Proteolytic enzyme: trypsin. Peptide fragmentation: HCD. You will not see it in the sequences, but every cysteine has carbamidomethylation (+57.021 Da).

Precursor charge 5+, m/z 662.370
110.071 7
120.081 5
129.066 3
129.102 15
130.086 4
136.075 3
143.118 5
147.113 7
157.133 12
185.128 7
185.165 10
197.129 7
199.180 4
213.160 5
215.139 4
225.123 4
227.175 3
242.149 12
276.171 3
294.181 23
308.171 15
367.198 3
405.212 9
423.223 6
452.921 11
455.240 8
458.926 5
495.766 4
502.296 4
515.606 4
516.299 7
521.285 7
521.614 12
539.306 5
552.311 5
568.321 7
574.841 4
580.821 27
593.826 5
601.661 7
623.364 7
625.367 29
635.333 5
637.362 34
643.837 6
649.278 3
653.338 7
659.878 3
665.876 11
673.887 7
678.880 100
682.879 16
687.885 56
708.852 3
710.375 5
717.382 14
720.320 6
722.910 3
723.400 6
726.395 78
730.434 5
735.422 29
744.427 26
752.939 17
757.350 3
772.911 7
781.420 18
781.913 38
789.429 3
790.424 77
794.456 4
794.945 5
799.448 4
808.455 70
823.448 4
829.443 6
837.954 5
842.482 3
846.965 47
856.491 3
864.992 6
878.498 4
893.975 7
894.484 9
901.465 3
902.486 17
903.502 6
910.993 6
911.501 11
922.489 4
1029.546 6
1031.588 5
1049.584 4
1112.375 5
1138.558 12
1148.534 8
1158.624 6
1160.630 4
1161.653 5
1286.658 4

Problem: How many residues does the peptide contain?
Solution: 29 residues in total.

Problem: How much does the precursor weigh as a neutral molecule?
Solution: Neutral mass: 3306.814 Da; formula: (m/z − 1.00728) × 5.

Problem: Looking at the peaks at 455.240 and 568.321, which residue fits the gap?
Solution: The spacing comes out at 113.081. That corresponds to leucine or isoleucine (L/I), residue mass 113.084.

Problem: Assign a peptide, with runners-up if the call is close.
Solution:
  VAHFIHRGIELTLQIQSDTGVRATLKEFK	99%

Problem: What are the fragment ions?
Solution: [(110.071, "Imm-H"), (120.081, "Imm-F"), (129.102, "y1-H2O+"), (130.086, "y1-NH3+"), (143.118, "a2+"), (147.113, "y1+"), (197.129, "int LT-H2O"), (215.139, "int LT"), (242.149, "int LQ"), (276.171, "y2-H2O+"), (294.181, "y2+"), (308.171, "b3+"), (405.212, "y3-H2O+"), (423.223, "y3+"), (455.240, "b4+"), (458.926, "b12+++"), (516.299, "b9++"), (539.306, "b14+++"), (568.321, "b5+"), (574.841, "y10++"), (580.821, "b10++"), (625.367, "y11++"), (637.362, "b11++"), (678.880, "b12-H2O++"), (682.879, "y12++"), (687.885, "b12++"), (726.395, "y13++"), (735.422, "b13-H2O++"), (744.427, "b13++"), (781.420, "y14-H2O++"), (781.913, "y14-NH3++"), (790.424, "y14++"), (799.448, "b14-H2O++"), (808.455, "b14++"), (837.954, "y15-H2O++"), (846.965, "y15++"), (856.491, "b15-NH3++"), (864.992, "b15++"), (902.486, "y16-NH3++"), (910.993, "y16++"), (911.501, "y16++ iso1"), (1031.588, "b9+"), (1158.624, "b21++"), (1160.630, "b10+")]

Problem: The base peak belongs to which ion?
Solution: m/z 678.880 is labelled b12-H2O++, which refers to the first 12 residues (VAHFIHRGIELT), charge 2+ after loss of water.

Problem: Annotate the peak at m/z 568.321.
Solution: The ion observed at m/z 568.321 is b5+. It represents the first 5 residues (VAHFI), charge 1+.

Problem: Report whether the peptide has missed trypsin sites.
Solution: 3 (after R7, R22 and K26).